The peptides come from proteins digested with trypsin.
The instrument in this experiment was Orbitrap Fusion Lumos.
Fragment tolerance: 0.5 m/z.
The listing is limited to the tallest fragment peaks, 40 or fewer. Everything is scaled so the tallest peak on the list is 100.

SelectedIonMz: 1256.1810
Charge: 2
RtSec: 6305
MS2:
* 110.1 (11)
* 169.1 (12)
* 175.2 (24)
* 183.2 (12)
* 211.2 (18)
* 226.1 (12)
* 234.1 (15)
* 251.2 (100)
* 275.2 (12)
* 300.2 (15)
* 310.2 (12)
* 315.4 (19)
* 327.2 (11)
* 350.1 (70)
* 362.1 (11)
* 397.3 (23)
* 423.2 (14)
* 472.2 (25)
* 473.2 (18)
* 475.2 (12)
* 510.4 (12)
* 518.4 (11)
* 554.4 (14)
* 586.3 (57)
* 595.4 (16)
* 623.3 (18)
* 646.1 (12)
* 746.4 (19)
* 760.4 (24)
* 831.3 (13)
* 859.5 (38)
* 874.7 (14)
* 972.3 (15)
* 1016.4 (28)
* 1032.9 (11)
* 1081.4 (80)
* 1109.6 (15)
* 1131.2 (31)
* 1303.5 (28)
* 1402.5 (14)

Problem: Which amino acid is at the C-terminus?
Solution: R, that is, arginine.

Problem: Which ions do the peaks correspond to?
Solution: 175.2 [y1], 586.3 [y6], 1016.4 [y10], 1303.5 [y13], 1402.5 [y14], 1032.9 [y20(2+)], 1081.4 [y21(2+)], 1131.2 [y22(2+)], 251.2 [b2], 350.1 [b3], 746.4 [b7], 859.5 [b8], 972.3 [b9], 1109.6 [b10], 831.3 [a8], 110.1 [imm H]

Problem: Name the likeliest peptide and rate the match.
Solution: LHVPIGEILHVGDDLTTDVAGAIR
Estimated probability: 0.99
Alternatives: none found

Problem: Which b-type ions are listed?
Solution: b2, b3, b7, b8, b9 and b10.

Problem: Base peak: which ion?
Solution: Identity of m/z 251.2: b2 - the first 2 residues (LH), charge 1+.

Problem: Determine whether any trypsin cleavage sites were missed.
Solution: No.